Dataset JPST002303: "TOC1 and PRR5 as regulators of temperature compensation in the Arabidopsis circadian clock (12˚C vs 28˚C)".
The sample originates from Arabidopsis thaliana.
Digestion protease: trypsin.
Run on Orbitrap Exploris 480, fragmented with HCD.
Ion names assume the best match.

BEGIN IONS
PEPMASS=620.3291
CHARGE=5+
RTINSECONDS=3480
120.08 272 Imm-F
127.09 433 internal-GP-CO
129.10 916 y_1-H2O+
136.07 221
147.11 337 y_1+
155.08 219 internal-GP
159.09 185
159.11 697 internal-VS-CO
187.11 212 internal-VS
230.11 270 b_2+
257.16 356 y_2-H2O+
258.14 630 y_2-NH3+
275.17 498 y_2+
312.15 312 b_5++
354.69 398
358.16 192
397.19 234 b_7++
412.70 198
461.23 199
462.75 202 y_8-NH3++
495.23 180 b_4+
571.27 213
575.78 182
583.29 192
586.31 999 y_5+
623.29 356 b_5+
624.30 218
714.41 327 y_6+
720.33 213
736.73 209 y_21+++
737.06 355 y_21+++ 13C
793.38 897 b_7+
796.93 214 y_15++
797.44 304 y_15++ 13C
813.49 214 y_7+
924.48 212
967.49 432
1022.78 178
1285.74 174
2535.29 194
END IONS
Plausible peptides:
  TQQHQLGPPGFTNVHAVSSAVQVKPVDQK	very likely
Formula: C136H217N41O42
Monoisotopic mass: 3096.6105 Da
Precursor error: -0.4 ppm
Backbone bonds with an ion: 11 of 28
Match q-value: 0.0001
Measured neutral mass: 3096.609 Da